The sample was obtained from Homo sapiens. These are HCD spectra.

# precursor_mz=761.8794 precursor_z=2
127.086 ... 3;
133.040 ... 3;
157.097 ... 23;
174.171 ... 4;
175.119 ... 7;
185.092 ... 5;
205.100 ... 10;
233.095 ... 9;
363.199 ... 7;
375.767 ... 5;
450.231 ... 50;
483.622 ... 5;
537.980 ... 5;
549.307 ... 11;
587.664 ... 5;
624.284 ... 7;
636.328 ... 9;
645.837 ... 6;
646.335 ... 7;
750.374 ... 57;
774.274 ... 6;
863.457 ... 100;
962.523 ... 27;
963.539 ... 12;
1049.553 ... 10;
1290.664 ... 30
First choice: TMGPSSVINSVSTSR
Est. probability: 99%
Precursor error: -1.0 ppm
Explained intensity: 85%
Backbone bonds with an ion: 9 of 14
Organism: Homo sapiens
Observed mass: 1521.744 Da
Stretches of unproven order: T1-M2, G3-S5, S10-V11, T13-S14
Marked peaks:
157.097	internal PS-CO
175.119	y1
185.092	internal PS
205.100	a2
233.095	b2
363.199	y3
450.231	y4
636.328	y6
645.837	y13(2+)
646.335	y13(2+)+i
750.374	y7
863.457	y8
962.523	y9
1049.553	y10
1290.664	y13